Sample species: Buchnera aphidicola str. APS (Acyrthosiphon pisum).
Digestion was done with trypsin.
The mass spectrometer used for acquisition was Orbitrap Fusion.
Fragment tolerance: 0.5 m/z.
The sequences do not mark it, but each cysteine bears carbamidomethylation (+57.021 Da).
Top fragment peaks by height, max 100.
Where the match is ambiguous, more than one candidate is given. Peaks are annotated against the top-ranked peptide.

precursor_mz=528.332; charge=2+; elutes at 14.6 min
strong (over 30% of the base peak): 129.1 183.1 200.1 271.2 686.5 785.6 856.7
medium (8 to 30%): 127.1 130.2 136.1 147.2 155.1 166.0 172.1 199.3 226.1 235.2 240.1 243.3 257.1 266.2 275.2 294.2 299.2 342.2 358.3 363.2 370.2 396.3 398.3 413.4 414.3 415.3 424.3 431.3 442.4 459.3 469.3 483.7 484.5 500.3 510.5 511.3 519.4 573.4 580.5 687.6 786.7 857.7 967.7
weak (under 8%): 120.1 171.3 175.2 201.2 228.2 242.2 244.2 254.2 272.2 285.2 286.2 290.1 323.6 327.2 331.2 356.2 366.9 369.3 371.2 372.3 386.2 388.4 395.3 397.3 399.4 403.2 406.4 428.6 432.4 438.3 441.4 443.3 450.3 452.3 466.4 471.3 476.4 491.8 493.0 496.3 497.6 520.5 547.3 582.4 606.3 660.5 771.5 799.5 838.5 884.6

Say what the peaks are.
y1-H2O (129.1), y1 (147.2), a2 (172.1), b2-NH3 (183.1), b2 (200.1), a3 (243.3), b3-NH3 (254.2), b3 (271.2), y2 (275.2), a4 (342.2), b4 (370.2), y3 (388.4), y4-H2O (441.4), y4 (459.3), precursor-H2O^2 (519.4), y5 (573.4), y6 (686.5), y6 iso1 (687.6), y7 (785.6), y7 iso1 (786.7), y8 (856.7), y8 iso1 (857.7), y9-NH3 (967.7)

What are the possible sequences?
AQAVINAIKK, probability 99%

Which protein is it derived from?
Anthranilate synthase component 1 (trpE, Q44695), residues 504 to 513.

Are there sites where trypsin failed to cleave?
Number missed: 1, directly after K9.